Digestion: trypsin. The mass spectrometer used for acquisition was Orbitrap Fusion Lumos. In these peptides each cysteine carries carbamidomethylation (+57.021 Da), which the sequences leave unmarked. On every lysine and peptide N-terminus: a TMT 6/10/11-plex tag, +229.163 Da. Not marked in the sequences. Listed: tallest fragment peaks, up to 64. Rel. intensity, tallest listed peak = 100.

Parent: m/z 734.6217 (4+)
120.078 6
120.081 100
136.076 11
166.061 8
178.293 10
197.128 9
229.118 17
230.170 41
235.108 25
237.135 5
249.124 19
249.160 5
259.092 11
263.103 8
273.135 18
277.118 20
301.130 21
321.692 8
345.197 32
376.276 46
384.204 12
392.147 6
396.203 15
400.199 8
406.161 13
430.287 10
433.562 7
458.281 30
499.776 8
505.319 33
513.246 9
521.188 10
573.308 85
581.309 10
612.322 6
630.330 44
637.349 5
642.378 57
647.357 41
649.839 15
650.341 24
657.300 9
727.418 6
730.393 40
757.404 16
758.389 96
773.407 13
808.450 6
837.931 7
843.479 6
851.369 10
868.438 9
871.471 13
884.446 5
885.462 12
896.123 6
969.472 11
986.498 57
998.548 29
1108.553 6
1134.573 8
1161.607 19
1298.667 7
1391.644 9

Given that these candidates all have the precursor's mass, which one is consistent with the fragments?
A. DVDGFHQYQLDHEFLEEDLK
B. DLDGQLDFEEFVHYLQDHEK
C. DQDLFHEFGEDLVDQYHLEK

Chosen: B (DLDGQLDFEEFVHYLQDHEK). For the b and y ions, the match counts are 2 for A, 21 for B and 6 for C.

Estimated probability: 99%
Interpreted peaks: Imm-F 120.081, b5 758.389, b3 573.308, b7 986.498, y3 642.378, y1 376.276, b4 630.330, tag ion 230.170, a5 730.393, y2 505.319, b1 345.197, b2 458.281, y6 998.548, int(DF-CO) 235.108, int(HY) 301.130, int(FE) 277.118, int(FE-CO) 249.124, y7 1161.607, int(HY-CO) 273.135, int(LD) 229.118, y4 757.404, y8 2+ 649.839, b6 871.471, int(FEE) 406.161, y5 885.462, int(FVH) 384.204, Imm-Y 136.076, int(EE) 259.092, a2 430.287, y7 2+ 581.309, int(DFEE) 521.188, y5-NH3 868.438, b10 1391.644, int(EFVH) 513.246, int(VHY) 400.199, int(DF) 263.103, y3 2+ 321.692, y6 2+ 499.776, y8 1298.667, y8 3+ 433.562, int(DFE) 392.147, a6 843.479, b4-H2O 612.322, int(VH) 237.135